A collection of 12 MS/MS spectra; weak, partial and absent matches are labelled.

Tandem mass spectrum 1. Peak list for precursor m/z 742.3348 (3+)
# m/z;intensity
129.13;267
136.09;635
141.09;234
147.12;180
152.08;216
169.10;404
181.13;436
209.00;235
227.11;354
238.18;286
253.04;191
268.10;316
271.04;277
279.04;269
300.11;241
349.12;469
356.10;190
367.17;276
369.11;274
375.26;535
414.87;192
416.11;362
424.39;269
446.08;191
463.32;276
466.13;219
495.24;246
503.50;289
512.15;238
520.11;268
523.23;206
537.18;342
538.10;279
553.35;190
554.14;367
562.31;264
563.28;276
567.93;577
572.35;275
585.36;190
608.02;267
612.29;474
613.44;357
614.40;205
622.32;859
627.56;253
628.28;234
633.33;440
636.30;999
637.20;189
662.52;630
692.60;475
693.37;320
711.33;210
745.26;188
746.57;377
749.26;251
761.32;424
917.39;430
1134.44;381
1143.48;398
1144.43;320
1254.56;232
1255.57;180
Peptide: NSS(+79.97)PAVPAPT(+79.97)PEGVQAVNTTK
Est. probability: 75%
Next best: NS(+79.97)SPAVPAPT(+79.97)PEGVQAVNTTK (prob. 20%)
The site of the modification is ambiguous.
Source protein: Treacle protein (Tcof1, O08784)
Fragment matches (top candidate):
147.12 → y1
349.12 → y3
463.32 → y4
562.31 → y5
633.33 → y6
761.32 → y7
917.39 → y9
1143.48 → y11
572.35 → y11^2
711.33 → y13^2
369.11 → b3
466.13 → b4
537.18 → b5
636.30 → b6
367.17 → b7^2
446.08 → y4-NH3
563.28 → y11-H2O^2
271.04 → b3-H3PO4
520.11 → b5-NH3
662.52 → y12^2 or y13-H3PO4^2
746.57 → y14^2 or y15-H3PO4^2
637.20 → b6+i
1144.43 → y11+i

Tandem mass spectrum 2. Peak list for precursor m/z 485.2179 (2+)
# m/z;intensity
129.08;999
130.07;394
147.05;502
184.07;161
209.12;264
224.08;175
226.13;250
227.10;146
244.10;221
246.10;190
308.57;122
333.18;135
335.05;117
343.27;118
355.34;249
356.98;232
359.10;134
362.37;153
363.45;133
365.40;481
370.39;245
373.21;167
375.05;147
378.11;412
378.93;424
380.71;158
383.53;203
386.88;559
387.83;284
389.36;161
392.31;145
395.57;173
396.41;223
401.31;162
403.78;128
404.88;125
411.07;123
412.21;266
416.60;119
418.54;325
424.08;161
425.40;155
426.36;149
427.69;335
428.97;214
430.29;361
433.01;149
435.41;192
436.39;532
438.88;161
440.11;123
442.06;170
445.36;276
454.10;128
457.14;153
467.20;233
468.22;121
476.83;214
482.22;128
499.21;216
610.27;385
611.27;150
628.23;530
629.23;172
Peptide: DKES(+79.97)PSVK
Est. probability: 99%
Mods: phosphorylation on S4
Calculated mass: 968.4216 Da
Precursor error: -0.4 ppm
Source protein: Protocadherin-19 (Pcdh19, Q80TF3)
Fragment matches:
147.05 → y1
246.10 → y2
333.18 → y3
430.29 → y4
427.69 → y7^2
244.10 → b2
373.21 → b3
129.08 → y1-H2O
499.21 → y5-H3PO4
628.23 → y6-H3PO4
378.93 → y7-H3PO4^2
226.13 → b2-H2O
436.39 → parent-H3PO4^2
629.23 → y6-H3PO4+i

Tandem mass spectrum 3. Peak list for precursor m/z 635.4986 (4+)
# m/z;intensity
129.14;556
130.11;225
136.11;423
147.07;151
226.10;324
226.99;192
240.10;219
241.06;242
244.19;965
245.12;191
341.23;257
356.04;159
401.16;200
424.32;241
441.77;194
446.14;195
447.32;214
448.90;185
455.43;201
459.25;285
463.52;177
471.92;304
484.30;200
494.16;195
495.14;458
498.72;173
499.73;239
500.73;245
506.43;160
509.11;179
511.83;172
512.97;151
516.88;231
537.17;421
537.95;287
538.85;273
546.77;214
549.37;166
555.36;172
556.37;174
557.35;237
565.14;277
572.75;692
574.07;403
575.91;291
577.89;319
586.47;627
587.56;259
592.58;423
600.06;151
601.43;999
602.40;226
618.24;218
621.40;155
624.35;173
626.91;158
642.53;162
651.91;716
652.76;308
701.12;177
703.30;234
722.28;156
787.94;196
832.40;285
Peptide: QKS(+79.97)DAEEDGVTGS(+79.97)QDEEDSKPK
Est. probability: 95%
Mods: phosphorylation on S3 and phosphorylation on S13
Calculated mass: 2537.9684 Da
Precursor error: -1.2 ppm
Source protein: Calnexin (Canx, P35564)
Fragment matches:
147.07 → y1
244.19 → y2
459.25 → y4
574.07 → y5
703.30 → y6
832.40 → y7
424.32 → b3
226.10 → y2-H2O
572.75 → y10-H3PO4^2
651.91 → y12-H3PO4^2
240.10 → b2-NH3
471.92 → b9-H3PO4^2
129.14 → b2^2 or y1-H2O

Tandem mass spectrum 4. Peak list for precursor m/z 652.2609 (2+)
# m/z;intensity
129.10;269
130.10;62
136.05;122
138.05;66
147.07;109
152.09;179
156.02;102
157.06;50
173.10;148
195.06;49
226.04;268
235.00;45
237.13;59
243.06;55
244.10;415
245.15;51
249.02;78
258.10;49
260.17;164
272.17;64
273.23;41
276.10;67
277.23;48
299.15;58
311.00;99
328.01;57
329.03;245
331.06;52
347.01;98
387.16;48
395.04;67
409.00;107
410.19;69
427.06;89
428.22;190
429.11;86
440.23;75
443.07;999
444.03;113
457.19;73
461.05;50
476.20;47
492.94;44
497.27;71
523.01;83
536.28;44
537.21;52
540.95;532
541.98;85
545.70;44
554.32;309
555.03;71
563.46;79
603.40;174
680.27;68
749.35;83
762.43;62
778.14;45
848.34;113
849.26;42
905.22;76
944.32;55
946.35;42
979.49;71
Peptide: KMS(+79.97)QPGS(+79.97)PSPK
Est. probability: 95%
Mods: phosphorylation on S3 and phosphorylation on S7
Calculated mass: 1302.5081 Da
Precursor error: -0.6 ppm
Source protein: Chromodomain-helicase-DNA-binding protein 4 (Chd4, Q6PDQ2)
Fragment matches:
147.07 → y1
244.10 → y2
331.06 → y3
428.22 → y4
749.35 → y7
523.01 → y9^2
260.17 → b2
427.06 → b3
555.03 → b4
129.10 → y1-H2O
226.04 → y2-H2O
497.27 → y5-H3PO4
946.35 → y9-H3PO4
243.06 → b2-NH3
329.03 → b3-H3PO4
409.00 → b3-H2O
457.19 → b4-H3PO4
537.21 → b4-H2O
778.14 → b7-H3PO4
554.32 → y6-H3PO4 or b5-H3PO4
603.40 → parent-H3PO4^2

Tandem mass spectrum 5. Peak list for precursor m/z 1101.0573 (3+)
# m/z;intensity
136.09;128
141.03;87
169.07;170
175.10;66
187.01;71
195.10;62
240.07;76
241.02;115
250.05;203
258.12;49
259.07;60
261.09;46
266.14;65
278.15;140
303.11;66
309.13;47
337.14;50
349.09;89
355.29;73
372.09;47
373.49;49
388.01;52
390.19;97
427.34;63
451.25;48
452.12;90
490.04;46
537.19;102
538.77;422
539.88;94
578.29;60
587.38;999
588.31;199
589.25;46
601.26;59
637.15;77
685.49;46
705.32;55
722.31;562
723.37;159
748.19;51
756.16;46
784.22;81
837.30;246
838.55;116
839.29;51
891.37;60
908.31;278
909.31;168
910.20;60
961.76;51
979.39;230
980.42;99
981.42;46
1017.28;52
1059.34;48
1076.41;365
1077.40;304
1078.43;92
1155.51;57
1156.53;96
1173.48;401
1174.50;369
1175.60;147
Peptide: no peptide assigned

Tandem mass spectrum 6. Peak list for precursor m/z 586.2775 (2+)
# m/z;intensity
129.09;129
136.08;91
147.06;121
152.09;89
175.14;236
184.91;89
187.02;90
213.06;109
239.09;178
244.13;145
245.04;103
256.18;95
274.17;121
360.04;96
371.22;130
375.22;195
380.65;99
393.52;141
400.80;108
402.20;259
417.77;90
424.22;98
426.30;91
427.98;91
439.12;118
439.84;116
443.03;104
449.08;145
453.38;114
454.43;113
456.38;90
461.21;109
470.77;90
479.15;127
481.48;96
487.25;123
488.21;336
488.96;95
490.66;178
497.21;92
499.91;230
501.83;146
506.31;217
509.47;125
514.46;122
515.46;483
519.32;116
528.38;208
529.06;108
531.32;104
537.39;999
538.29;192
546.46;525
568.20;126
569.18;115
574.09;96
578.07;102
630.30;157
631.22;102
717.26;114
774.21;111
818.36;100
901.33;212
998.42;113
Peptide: VRTSAS(+79.97)DLSR
Est. probability: 60%
Next best: VRTS(+79.97)ASDLSR (prob. 30%); VRT(+79.97)SASDLSR (prob. 5%)
The site of the modification is ambiguous.
Source protein: Rho GTPase-activating protein 21 (Arhgap21, Q6DFV3)
Fragment matches (top candidate):
175.14 → y1
375.22 → y3
256.18 → b2
515.46 → b5
630.30 → y6-H3PO4
818.36 → y8-H3PO4
488.21 → y9-H3PO4^2
239.09 → b2-NH3
426.30 → b4-H2O
537.39 → parent-H3PO4^2

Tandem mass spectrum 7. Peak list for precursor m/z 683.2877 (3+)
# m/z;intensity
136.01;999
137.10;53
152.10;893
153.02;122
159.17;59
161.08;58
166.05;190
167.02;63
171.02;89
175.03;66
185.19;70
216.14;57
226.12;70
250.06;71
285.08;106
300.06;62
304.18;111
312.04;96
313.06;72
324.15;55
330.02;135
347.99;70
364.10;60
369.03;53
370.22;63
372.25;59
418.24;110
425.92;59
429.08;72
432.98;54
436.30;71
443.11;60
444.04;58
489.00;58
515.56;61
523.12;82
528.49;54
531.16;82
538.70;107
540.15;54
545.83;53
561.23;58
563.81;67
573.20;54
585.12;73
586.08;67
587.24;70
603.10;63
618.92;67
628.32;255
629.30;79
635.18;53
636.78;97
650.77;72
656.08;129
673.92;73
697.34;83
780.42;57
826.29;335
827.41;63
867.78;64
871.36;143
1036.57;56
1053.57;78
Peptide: STETSDFENIES(+79.97)PLNER
Est. probability: 98%
Mods: phosphorylation on S12
Calculated mass: 2046.8419 Da
Precursor error: -0.3 ppm
Source protein: Ubiquitin carboxyl-terminal hydrolase 47 (Usp47, Q8BY87)
Fragment matches:
175.03 → y1
304.18 → y2
418.24 → y3
531.16 → y4
628.32 → y5
697.34 → y6-H3PO4
826.29 → y7-H3PO4
1053.57 → y9-H3PO4
171.02 → b2-H2O
161.08 → a2
629.30 → y5+i
827.41 → y7-H3PO4+i

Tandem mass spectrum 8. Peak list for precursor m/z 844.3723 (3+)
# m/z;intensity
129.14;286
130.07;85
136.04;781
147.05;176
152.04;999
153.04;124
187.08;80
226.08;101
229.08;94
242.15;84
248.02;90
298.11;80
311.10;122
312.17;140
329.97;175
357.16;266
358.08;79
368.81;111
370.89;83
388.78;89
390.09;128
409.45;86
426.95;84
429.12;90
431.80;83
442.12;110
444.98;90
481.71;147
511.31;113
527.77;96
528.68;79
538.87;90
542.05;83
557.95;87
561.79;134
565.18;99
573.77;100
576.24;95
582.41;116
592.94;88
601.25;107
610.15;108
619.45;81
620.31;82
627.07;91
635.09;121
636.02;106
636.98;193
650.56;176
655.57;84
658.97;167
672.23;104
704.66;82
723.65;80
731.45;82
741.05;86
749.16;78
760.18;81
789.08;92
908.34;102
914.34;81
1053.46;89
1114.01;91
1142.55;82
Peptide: none found

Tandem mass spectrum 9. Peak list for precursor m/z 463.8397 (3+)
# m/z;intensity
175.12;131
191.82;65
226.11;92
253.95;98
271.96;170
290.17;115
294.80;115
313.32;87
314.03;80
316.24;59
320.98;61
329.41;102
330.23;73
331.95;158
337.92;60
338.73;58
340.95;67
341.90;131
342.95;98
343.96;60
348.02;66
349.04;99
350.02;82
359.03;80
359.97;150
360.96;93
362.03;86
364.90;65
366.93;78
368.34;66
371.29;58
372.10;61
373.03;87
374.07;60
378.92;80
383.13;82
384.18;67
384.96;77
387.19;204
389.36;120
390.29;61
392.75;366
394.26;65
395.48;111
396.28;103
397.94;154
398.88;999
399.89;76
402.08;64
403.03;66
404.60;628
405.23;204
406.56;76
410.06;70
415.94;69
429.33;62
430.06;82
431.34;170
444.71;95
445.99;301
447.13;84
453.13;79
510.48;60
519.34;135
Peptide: RS(+79.97)RS(+79.97)HSDNDR
Est. probability: 60%
Next best: RSRS(+79.97)HS(+79.97)DNDR (prob. 20%); RS(+79.97)RSHS(+79.97)DNDR (prob. 20%)
The site of the modification is ambiguous.
Source protein: Serine/arginine-rich splicing factor 10 (Srsf10, Q9R0U0)
Fragment matches (top candidate):
175.12 → y1
290.17 → y2
404.60 → y3
519.34 → y4
392.75 → b5^2
226.11 → b2-H3PO4
387.19 → b6-H3PO4^2 or y3-NH3

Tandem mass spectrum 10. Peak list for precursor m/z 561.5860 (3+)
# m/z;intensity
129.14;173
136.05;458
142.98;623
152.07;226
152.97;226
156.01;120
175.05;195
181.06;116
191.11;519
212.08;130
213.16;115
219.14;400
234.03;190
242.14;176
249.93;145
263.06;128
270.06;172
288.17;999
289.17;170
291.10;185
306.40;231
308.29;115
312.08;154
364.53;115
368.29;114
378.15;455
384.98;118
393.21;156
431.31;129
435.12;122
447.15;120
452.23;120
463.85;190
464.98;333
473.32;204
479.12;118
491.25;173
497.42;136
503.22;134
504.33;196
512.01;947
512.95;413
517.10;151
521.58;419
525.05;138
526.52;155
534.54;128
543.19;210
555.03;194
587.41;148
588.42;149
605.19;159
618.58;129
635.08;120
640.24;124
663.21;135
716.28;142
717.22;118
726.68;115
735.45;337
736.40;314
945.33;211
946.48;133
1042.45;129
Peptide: SMLQT(+79.97)PPDQNLSGSK
Est. probability: 95%
Mods: phosphorylation on T5
Calculated mass: 1681.7383 Da
Precursor error: -1.2 ppm
Source protein: Serine/arginine repetitive matrix protein 2 (Srrm2, Q8BTI8)
Fragment matches:
234.03 → y2
291.10 → y3
378.15 → y4
491.25 → y5
605.19 → y6
945.33 → y9
473.32 → y9^2
1042.45 → y10
521.58 → y10^2
219.14 → b2
129.14 → y1-H2O
543.19 → b5-H3PO4
640.24 → b6-H3PO4
191.11 → a2
716.28 → b13-H2O^2 or y7-NH3
946.48 → y9+i

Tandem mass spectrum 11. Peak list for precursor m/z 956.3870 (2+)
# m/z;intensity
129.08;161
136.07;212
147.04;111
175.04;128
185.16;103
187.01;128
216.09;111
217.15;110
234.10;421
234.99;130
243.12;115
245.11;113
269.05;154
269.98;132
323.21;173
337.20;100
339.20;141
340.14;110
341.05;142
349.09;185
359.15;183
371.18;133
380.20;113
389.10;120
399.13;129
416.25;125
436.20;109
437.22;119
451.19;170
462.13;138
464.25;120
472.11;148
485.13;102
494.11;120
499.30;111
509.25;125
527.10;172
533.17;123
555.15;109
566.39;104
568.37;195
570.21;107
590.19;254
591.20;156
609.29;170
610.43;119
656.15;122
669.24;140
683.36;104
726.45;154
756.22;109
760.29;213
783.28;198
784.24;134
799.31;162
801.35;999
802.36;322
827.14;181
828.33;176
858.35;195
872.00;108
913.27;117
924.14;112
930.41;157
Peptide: no reliable match

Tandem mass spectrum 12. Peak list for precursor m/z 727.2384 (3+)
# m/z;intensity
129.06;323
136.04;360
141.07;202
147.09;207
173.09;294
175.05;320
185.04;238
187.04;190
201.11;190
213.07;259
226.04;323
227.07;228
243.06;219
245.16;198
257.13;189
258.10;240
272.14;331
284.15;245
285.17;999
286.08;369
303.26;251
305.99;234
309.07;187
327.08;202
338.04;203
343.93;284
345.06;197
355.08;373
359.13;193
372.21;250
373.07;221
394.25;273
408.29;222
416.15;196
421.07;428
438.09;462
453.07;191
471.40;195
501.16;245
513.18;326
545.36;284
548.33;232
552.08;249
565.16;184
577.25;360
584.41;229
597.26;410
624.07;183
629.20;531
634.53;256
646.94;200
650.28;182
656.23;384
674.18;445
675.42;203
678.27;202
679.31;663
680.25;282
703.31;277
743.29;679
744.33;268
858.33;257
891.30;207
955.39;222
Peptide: RQPPS(+79.97)S(+79.97)S(+79.97)EDS(+79.97)DEELQR
Est. probability: 99%
Mods: phosphorylation on S5, phosphorylation on S6, phosphorylation on S7 and phosphorylation on S10
Calculated mass: 2178.6946 Da
Precursor error: -0.6 ppm
Source protein: Protein CUSTOS (Custos, Q3UY34)
Fragment matches:
175.05 → y1
303.26 → y2
416.15 → y3
545.36 → y4
674.18 → y5
285.17 → b2
858.33 → y7-H3PO4
548.33 → b5-H3PO4
129.06 → a1
257.13 → a2

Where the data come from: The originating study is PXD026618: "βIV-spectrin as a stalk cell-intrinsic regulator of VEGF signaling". Sample organism: Mus musculus. For these measurements the instrument was Orbitrap Fusion Lumos. Fragments were measured at unit resolution, so match them within 0.5 m/z.